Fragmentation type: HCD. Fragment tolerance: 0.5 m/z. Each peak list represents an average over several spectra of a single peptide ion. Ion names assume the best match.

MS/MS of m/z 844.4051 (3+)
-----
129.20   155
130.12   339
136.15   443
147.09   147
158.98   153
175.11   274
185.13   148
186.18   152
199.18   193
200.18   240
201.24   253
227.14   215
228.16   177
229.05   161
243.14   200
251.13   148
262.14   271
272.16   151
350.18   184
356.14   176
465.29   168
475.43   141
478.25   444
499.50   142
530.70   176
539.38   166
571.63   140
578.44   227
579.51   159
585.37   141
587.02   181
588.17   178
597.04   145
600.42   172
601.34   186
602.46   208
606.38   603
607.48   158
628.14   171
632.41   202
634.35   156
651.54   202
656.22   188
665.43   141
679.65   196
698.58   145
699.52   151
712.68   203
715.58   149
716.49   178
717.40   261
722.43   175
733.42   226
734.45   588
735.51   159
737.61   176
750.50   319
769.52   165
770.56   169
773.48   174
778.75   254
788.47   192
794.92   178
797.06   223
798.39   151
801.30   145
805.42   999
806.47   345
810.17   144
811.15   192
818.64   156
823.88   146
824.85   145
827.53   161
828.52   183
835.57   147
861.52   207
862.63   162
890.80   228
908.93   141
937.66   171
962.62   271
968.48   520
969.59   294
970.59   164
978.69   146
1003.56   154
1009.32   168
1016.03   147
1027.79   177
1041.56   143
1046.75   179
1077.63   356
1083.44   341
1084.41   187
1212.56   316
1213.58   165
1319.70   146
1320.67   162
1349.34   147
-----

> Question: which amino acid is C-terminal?
Arginine, written R.

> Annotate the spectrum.
175.11 [y1 +R]; 262.14 [y2 +S]; 478.25 [y4 +SE]; 606.38 [y5 +Q]; 734.45 [y6 +Q]; 805.42 [y7 +A]; 968.48 [y8 +Y]; 1083.44 [y9 +D]; 1212.56 [y10 +E]; 750.50 [b7]; 962.62 [b9 +VI]; 1077.63 [b10 +D]; 539.38 [b10^2]; 1319.70 [b12 +LE]; 1027.79 [b18^2]; 717.40 [y6-NH3]; 733.42 [b7-NH3]; 587.02 [b11-H2O^2]; 651.54 [b12-H2O^2]; 186.18 [a2]; 243.14 [a3]; 585.37 [a6]; 722.43 [a7]; 773.48 [b14-H2O^2 or y20^3]; 136.15 [imm Y]; 607.48 [y5 iso1]; 735.51 [y6 iso1]; 806.47 [y7 iso1]; 969.59 [y8 iso1]; 1084.41 [y9 iso1]; 1213.58 [y10 iso1]

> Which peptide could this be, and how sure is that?
VNGQTIHVIDLEEDYAQQSESR [99%]

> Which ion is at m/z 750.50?
m/z: 750.50 | Ion: b7 | Description: the first 7 residues (VNGQTIH), charge 1+

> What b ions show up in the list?
b7, b9, b10, b12 and b18.

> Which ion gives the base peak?
m/z 805.42: y7, the last 7 residues (AQQSESR), charge 1+.